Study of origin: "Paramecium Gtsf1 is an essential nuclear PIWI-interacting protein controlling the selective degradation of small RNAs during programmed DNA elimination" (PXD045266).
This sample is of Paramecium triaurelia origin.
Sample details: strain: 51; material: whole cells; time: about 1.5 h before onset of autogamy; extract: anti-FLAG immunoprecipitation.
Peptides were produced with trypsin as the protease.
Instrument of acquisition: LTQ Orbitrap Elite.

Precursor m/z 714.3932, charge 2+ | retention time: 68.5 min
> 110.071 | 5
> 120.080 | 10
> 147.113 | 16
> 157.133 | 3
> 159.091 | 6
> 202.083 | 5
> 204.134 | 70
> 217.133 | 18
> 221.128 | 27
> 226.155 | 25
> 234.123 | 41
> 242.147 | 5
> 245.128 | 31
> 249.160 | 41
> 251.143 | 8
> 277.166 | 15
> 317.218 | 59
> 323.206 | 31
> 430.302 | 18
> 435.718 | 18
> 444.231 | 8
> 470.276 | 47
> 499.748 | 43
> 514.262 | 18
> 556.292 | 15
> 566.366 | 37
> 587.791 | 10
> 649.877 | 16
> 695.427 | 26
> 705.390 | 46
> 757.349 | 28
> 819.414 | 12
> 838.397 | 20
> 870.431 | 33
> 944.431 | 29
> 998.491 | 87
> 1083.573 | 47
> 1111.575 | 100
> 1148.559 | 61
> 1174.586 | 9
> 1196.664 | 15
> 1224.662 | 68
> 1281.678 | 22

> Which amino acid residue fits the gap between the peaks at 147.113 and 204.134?
Gap: 57.021 | Match: glycine (G) | Residue mass: 57.021

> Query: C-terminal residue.
Lysine, i.e. K.

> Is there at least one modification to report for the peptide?
None to report.

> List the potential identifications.
ERLDNELQIIGK
Confidence in the match: 99%
Other contenders: none found

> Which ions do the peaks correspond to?
147.113 -> y_1; 204.134 -> y_2; 317.218 -> y_3; 430.302 -> y_4; 435.718 -> b_7^2; 499.748 -> b_8^2; 514.262 -> b_4; 556.292 -> b_9^2; 649.877 -> y_11^2; 705.390 -> prec-H2O^2; 757.349 -> b_6; 870.431 -> b_7; 998.491 -> b_8; 1083.573 -> a_9; 1111.575 -> b_9; 1196.664 -> a_10; 1224.662 -> b_10; 1281.678 -> b_11

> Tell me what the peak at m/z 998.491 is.
At m/z 998.491 the ion is b_8, which denotes the first 8 residues (ERLDNELQ), charge 1+.

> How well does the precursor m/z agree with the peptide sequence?
The mass error is -4.3 ppm, as the calculated m/z is 714.3963.